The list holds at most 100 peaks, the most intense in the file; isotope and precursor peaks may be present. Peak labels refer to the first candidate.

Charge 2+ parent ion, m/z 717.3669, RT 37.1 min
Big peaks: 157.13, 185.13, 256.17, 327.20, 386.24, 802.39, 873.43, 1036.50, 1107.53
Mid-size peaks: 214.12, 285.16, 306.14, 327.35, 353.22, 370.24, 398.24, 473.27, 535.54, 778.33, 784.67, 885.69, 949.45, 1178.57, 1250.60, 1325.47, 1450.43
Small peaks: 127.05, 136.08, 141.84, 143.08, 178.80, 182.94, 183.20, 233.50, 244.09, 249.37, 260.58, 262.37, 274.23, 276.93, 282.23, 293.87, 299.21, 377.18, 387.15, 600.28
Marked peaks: 386.24 -> y4; 473.27 -> y5; 802.39 -> y8; 873.43 -> y9; 1036.50 -> y10; 1107.53 -> y11; 1178.57 -> y12; 185.13 -> b2; 256.17 -> b3; 327.20 -> b4; 398.24 -> b5; 157.13 -> a2; 299.21 -> a4; 370.24 -> a5; 143.08 -> internal AA; 214.12 -> internal AAA; 306.14 -> internal AAY; 377.18 -> internal AAAY; 136.08 -> immonium Y
What it could be:
  ALAAAYAAEESPAAK [0.99]
Formula: C63H100N16O22
Calculated mass: 1432.7198 Da
Error: -0.4 ppm
Share of listed intensity explained: 70%
Cleavages seen: 8 of 14
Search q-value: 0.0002
Protein: Fumarate hydratase class I (THSYN_24360, A0A2K8UDV4)
Observed mass: 1432.719 Da
Residues the ladder does not order: A1-L2, A8-E10, P12-K15

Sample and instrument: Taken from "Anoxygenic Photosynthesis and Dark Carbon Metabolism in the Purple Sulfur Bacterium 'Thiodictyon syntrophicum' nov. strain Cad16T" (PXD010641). Sample from Candidatus Thiodictyon syntrophicum str. Cad16. Conditions of this sample: strain: Cad16T; genome: GCA_002813775.1; material: cells from in situ dialysis bag culture; medium: autotrophic Pfennig's medium II; setting: Lake Cadagno chemocline, in situ. Cleaved with trypsin. Precursors were fragmented using HCD; instrument: Q Exactive.